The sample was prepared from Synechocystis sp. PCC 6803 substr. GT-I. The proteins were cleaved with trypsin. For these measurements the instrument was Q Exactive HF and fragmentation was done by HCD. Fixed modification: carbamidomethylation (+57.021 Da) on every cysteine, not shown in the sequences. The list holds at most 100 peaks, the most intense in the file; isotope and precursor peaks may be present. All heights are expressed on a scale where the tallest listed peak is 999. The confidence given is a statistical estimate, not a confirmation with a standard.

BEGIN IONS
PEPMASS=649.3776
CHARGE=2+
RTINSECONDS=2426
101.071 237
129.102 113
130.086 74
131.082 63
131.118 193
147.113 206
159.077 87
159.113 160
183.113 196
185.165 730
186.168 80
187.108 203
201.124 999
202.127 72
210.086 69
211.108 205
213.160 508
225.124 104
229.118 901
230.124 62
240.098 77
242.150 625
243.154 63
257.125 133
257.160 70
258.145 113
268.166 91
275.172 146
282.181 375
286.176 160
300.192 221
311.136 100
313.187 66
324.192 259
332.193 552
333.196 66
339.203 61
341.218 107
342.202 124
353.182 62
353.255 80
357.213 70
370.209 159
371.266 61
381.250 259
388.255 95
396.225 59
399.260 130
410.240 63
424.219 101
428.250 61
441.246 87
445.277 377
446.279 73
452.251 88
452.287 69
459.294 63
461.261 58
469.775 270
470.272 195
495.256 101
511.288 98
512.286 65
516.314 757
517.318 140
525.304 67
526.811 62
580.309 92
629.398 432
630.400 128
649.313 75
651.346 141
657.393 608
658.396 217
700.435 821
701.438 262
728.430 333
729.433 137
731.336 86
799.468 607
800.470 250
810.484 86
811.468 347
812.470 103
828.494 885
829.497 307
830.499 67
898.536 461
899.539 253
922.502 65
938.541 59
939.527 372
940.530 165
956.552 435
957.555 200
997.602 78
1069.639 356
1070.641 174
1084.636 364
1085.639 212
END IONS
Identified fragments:
- y1 +K, 147.113
- y2 +Q, 275.172
- y3 +G, 332.193
- y4 +L, 445.277
- y5 +A, 516.314
- y6 +I, 629.398
- y7 +A, 700.435
- y8 +Q, 828.494
- y9 +Q, 956.552
- y10 +L, 1069.639
- b2 +EV, 229.118
- b3 +L, 342.202
- y1-H2O, 129.102
- y1-NH3, 130.086
- y2-H2O, 257.160
- y2-NH3, 258.145
- y4-NH3, 428.250
- y8-NH3, 811.468
- y9-NH3, 939.527
- y10-NH3^2, 526.811
- b2-H2O, 211.108
- b3-H2O, 324.192
- b4-H2O, 452.251
- b5-H2O, 580.309
- b6-H2O, 651.346
- a2, 201.124
- int LQ, 242.150
- int QQ, 257.125
- int QAI, 313.187
- int VLQ, 341.218
- int LQQ, 370.209
- int LQQA, 441.246
- imm Q, 101.071
- a2 M+1, 202.127
- b2 M+1, 230.124
- int LQ M+1, 243.154
- y3 M+1, 333.196
- y4 M+1, 446.279
- y5 M+1, 517.318
- y6 M+1, 630.400
- y7 M+1, 701.438
- y8-NH3 M+1, 812.470
- y8 M+1, 829.497
- y8 M+2, 830.499
- y9-NH3 M+1, 940.530
- y9 M+1, 957.555
- y10 M+1, 1070.641
Peptide call: EVLQQAIALGQK
ID confidence: confident, 99%
Not ruled out: -
Molecular formula: C57H100N16O18
Calculated monoisotopic mass: 1296.7402 Da
Precursor error: +0.4 ppm
Backbone bonds with an ion: 10 of 11
Protein match: Universal stress protein Sll1388 (sll1388, P74148)
Position in protein: 18-29
Precursor neutral mass: 1296.741 Da
Order taken from the database: E1-V2
Apparently also in the isolation window: LVSVVAAPTALQK, 2+, precursor 648.90. Ions: b2 213.160, b3 300.192, y3 388.255, b4 399.260, y4 459.294, y6 657.393, y7 728.430, y8 799.468, y9 898.536, y10 997.602, y11 1084.636